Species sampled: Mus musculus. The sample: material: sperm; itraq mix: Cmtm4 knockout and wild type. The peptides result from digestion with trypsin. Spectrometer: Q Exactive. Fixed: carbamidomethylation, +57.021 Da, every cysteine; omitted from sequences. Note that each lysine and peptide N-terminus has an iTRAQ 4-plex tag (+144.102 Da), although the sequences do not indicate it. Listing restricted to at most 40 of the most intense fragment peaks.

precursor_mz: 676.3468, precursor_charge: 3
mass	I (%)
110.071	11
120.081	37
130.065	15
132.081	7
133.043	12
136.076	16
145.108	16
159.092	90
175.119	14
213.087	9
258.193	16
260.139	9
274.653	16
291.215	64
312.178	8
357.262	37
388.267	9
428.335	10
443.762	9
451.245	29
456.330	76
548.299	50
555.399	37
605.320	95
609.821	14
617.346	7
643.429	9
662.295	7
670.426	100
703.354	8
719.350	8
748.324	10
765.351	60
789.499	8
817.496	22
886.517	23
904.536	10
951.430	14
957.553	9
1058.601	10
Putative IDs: {"LVVVDFSATWCGPCK": "confident, 99%"}
PTMs: only the fixed ones | Elemental formula: C86[13C]6H143N21[15N]2O24S2 | Theoretical neutral mass: 2026.0260 Da | Precursor mass error: -3.6 ppm | Share of listed intensity explained: 83% | Backbone bonds with an ion: 12 of 14 | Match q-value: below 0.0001 | Source protein: Thioredoxin (Txn, P10639) | Measured neutral mass: 2026.019 Da
Annotation: b5 at 670.426 | y4 at 605.320 | Imm-W at 159.092 | b3 at 456.330 | y1 at 291.215 | y5 at 765.351 | y3 at 548.299 | b2 at 357.262 | b4 at 555.399 | Imm-F at 120.081 | y2 at 451.245 | b7-H2O at 886.517 | b6 at 817.496 | y3++ at 274.653 | b1 at 258.193 | tag ion at 145.108 | y6 at 951.430 | Imm-C(cam) at 133.043 | a3 at 428.335 | y5-NH3 at 748.324 | b9-H2O at 1058.601 | b8-H2O at 957.553 | a6 at 789.499